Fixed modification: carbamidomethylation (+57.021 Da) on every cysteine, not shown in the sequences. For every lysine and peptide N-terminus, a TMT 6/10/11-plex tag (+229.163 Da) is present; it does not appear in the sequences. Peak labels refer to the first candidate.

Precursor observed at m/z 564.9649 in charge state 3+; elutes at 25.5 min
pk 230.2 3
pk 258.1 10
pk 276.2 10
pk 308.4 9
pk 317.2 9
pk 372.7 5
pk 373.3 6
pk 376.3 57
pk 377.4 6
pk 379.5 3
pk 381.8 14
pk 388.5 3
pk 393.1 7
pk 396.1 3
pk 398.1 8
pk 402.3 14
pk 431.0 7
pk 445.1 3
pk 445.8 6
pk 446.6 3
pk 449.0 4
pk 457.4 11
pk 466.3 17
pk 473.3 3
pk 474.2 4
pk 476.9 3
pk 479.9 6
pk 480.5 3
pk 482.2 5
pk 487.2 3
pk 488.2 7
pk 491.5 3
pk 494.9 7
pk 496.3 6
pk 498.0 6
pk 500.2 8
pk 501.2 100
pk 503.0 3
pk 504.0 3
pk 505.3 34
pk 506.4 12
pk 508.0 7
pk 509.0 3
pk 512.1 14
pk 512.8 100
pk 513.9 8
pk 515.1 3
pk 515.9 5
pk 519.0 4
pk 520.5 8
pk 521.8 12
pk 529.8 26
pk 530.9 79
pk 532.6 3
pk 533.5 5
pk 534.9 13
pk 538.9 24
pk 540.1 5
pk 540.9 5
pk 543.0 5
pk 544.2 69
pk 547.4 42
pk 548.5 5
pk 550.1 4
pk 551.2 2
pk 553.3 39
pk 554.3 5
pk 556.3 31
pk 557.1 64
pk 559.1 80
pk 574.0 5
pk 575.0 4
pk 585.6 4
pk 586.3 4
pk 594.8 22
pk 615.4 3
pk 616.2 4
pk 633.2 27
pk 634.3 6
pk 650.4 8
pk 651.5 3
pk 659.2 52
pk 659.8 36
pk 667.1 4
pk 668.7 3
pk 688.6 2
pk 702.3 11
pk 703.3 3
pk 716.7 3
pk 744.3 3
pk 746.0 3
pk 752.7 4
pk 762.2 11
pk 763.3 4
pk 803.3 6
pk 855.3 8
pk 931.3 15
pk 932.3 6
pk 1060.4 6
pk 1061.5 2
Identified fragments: 317.2 y3++; 376.3 y1; 377.4 y1 iso1; 381.8 y4++; 402.3 b6++; 445.1 b3; 457.4 b7-H2O++; 466.3 b7++; 505.3 y2; 506.4 y2 iso1; 521.8 b8-H2O++; 530.9 b8++; 556.3 b4-H2O; 559.1 precursor-H2O+++; 594.8 b9++; 633.2 y3; 634.3 y3 iso1; 659.2 b10++; 702.3 b5; 703.3 b5 iso1; 762.2 y4; 763.3 y4 iso1; 803.3 b6; 931.3 b7; 932.3 b7 iso1; 1060.4 b8; 1061.5 b8 iso1
Suggested sequence: GSAEQTQEQEK
Probability correct: 99%
Molecular formula: C64[13C]8H119N17[15N]2O27
Intensity explained: 40%
Backbone bonds with an ion: 7 of 10
Measured neutral mass: 1691.873 Da

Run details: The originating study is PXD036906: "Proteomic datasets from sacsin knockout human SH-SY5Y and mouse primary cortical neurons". Sample organism: Mus musculus. The enzyme used for digestion was trypsin. Frag. method: CID. The fragment scans are low resolution (about ±0.5 m/z).